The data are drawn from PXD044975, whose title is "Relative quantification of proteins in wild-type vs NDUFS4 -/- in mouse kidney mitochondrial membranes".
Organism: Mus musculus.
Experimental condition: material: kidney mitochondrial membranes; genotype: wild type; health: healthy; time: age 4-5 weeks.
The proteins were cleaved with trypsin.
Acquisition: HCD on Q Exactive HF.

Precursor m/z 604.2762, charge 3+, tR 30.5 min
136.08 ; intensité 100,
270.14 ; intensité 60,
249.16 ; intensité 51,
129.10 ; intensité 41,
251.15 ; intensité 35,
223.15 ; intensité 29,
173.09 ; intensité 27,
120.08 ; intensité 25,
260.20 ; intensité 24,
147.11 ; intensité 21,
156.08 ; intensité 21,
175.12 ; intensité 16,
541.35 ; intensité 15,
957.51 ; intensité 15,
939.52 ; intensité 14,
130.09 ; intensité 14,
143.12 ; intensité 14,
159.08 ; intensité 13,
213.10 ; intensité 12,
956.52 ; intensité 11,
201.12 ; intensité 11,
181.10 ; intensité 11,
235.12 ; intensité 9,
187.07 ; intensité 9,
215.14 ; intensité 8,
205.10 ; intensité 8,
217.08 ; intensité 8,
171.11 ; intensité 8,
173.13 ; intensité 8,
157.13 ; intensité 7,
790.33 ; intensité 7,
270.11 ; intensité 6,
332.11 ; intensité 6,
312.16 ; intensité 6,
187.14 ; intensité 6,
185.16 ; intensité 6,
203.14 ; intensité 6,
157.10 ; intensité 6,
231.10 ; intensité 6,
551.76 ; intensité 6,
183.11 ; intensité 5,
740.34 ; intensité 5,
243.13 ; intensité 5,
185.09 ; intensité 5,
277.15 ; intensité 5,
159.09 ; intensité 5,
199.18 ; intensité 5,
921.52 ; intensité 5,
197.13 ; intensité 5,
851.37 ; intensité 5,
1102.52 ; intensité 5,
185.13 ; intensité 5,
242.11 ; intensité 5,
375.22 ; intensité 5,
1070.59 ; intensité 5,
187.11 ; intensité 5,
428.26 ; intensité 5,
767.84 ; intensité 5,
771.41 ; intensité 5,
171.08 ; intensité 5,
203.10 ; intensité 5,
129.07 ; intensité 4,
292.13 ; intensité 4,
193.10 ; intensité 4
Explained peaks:
  147.11 y1
  260.20 y2
  375.22 y3
  740.34 y6
  1102.52 y9
  551.76 y9²⁺
  767.84 y13²⁺
  277.15 b2
  129.10 y1-H2O
  130.09 y1-NH3
  851.37 y7-NH3
  249.16 a2
  332.11 int(TDD)
  136.08 Imm-Y
Proposed peptide: YITDDTPHQSYDDLK (90%)
Chemical formula: C79H115N19O30
Monoisotopic mass: 1809.8057 Da
Precursor mass error: +0.6 ppm
Explained intensity: 36%
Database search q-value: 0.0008
Cleavage: one end was not made by the enzyme